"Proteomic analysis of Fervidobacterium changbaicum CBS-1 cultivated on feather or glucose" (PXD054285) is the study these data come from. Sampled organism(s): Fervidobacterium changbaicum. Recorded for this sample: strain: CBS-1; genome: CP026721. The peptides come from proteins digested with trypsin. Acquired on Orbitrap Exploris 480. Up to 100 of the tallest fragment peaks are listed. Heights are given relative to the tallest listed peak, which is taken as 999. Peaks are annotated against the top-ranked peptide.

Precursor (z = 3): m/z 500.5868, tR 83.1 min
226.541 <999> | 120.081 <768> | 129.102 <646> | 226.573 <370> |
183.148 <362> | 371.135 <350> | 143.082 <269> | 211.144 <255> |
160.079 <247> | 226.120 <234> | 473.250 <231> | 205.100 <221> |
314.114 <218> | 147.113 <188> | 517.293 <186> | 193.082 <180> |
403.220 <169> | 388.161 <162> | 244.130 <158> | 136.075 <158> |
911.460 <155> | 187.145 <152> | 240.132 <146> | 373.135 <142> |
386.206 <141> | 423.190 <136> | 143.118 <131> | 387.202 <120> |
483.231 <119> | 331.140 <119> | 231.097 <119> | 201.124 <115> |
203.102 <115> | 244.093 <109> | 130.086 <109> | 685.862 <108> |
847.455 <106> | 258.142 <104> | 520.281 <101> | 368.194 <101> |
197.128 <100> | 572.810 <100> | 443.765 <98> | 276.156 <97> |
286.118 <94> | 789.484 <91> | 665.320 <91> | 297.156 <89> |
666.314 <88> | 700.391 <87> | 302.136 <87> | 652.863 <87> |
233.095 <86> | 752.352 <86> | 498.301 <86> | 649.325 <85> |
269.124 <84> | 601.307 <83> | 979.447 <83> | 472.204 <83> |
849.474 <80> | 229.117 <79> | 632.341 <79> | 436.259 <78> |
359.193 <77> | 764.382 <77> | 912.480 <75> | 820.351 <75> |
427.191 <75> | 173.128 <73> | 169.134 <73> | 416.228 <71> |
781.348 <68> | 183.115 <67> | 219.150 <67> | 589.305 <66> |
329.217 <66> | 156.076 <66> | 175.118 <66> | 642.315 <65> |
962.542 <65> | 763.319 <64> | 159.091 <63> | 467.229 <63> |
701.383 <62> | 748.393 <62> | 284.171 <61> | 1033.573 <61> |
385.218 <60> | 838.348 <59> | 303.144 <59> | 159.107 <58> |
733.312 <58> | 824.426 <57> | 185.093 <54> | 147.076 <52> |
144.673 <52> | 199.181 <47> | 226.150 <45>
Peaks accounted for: immonium F 120.081; y1-18 129.102; y1-17 130.086; y1 147.113; a2 205.100; b2 233.095; y2-18 258.142; y2 276.156; y3-64 359.193; y3 423.190; y8^2+ 520.281; b5 589.305; y5 665.320; y6-64 700.391; y6 764.382; y7-64 847.455; y7 911.460
Suggested sequence: MTLDKFVEIM[+15.9949]EK - 99%
Mods: oxidation on M10 | Calculated monoisotopic mass: 1498.7411 Da | Precursor error: -1.7 ppm | Bond coverage: 8 of 11 | Species: Fervidobacterium changbaicum | Neutral mass: 1498.739 Da | Order taken from the database: M1-T2, L3-D4, E8-I9